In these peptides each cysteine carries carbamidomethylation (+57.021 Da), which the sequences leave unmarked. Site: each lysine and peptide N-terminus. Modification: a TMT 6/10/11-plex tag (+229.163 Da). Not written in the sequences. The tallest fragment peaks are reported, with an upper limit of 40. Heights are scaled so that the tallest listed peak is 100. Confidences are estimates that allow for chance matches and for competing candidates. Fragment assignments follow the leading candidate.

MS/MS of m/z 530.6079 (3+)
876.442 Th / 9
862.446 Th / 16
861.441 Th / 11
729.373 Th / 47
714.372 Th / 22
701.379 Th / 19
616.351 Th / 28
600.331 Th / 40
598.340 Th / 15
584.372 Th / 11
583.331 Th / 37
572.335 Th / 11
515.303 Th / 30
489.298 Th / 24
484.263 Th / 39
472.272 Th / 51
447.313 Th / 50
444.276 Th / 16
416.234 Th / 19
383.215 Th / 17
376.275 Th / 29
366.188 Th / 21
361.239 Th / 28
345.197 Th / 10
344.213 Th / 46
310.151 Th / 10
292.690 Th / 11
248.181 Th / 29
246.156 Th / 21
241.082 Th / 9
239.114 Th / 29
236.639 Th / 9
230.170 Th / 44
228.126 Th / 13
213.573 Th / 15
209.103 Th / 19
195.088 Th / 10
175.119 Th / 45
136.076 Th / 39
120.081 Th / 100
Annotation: 120.081 imm F, 175.119 y1+, 209.103 int HA, 230.170 cleaved tag, 239.114 int TH, 246.156 y2+, 310.151 int THA, 344.213 b1+, 366.188 y3-NH3+, 383.215 y3+, 444.276 a2+, 472.272 b2+, 484.263 y4+, 572.335 a3+, 583.331 y5+, 600.331 b3+, 701.379 a4+, 714.372 y6+, 729.373 b4+, 861.441 y7+, 876.442 b5+
Sequences that fit:
#1 NQQEFMVTHAR | secure
Chemical formula: C65[13C]4H109N20[15N]O20S
Theoretical neutral mass: 1588.7983 Da
Explained intensity: 62%
Backbone bonds with an ion: 10 of 10
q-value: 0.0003
Species: Mus musculus
Precursor neutral mass: 1588.802 Da
Order not fixed by the main ion series: none

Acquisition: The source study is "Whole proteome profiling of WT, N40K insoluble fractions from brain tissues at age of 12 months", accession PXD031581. organism=Mus musculus. Sample conditions: run type: fraction series; material: hippocampus; time: 12 months of age; extract: RIPA-insoluble fraction (8 M urea, 2% SDS); tmt mix: wild type and N40K transgenic; fraction: 34. The digestion used trypsin. Instrument used: Q Exactive HF. Fragmentation used: HCD.